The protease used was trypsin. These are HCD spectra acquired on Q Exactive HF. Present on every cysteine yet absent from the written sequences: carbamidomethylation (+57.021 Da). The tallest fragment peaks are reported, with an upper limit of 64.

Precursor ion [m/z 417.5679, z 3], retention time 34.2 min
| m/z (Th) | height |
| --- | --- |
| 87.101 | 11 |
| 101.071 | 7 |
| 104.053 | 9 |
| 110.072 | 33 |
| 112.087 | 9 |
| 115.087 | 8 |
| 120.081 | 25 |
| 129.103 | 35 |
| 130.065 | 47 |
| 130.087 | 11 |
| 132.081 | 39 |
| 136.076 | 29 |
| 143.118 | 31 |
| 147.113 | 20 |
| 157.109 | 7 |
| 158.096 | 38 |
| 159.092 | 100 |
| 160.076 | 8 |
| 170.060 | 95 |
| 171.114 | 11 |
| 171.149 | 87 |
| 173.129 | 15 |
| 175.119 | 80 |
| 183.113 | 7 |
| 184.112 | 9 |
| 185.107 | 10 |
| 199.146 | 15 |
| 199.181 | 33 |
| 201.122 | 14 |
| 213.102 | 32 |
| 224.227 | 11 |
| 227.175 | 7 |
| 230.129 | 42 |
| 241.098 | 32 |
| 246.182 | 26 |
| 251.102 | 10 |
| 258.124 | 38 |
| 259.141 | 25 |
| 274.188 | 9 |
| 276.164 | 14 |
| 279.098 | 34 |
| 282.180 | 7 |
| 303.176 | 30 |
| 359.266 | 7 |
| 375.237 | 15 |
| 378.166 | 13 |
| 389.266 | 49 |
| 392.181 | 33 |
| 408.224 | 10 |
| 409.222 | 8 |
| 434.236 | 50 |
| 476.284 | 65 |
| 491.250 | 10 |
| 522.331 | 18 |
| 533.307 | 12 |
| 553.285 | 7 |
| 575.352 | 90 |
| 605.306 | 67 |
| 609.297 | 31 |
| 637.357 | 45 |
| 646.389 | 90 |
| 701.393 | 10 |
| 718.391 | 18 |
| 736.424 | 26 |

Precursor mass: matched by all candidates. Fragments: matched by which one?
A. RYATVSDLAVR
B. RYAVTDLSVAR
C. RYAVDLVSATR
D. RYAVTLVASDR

It's C: RYAVDLVSATR.

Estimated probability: 0.99
Labelled peaks: {"112.09": "imm(R-NH3)", "136.08": "imm(Y)", "157.11": "y1-H2O+", "175.12": "y1+", "259.14": "y2-NH3+", "276.16": "y2+", "434.24": "y4+", "533.31": "y5+", "605.31": "b5+", "646.39": "y6+", "718.39": "b6+"}
Probably mixed in: VVDYLVK, charge 2, m/z 418.25; its peaks: y1+ 147.11, b2+ 199.15, y2+ 246.18, y3+ 359.27, y4+ 522.33, y5+ 637.36, y6+ 736.42